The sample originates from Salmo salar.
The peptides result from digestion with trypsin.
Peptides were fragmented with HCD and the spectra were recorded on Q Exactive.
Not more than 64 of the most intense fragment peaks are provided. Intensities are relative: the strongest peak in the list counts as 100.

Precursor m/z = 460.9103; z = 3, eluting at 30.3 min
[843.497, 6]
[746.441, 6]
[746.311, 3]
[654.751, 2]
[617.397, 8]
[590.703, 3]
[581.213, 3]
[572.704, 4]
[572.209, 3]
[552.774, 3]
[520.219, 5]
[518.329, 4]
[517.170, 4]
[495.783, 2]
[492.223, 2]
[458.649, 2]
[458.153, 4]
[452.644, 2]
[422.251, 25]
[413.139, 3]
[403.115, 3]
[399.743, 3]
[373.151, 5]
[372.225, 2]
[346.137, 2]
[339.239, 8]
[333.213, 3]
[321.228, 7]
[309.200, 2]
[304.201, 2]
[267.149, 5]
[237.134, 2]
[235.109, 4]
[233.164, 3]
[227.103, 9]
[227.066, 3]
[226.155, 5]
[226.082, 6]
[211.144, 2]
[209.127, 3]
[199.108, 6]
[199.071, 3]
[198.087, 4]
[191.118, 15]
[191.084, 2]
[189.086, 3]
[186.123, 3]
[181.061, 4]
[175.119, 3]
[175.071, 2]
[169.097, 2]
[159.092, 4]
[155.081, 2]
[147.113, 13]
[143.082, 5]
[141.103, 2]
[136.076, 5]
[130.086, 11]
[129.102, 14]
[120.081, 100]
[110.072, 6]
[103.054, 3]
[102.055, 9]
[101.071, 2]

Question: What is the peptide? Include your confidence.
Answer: QDFFPEVK[+57.0215]SVK (good, 90%)

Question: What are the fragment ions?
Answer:
101.071	a1+
102.055	E immonium
120.081	F immonium
129.102	y1-H2O+
130.086	y1-NH3+
147.113	y1+
199.108	internal PE-CO
226.082	b2-H2O+
227.066	b2-NH3+
227.103	internal PE
309.200	y5++
333.213	y3+
372.225	internal VK[+57.0215]S
373.151	b3-H2O+
422.251	y7++
495.783	y8++
518.329	y4+
520.219	b4-H2O+
617.397	y5+
746.311	b6-H2O+
746.441	y6+
843.497	y7+

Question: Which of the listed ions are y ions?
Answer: y1, y3, y4, y5, y6, y7 and y8.

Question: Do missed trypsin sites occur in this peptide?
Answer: No.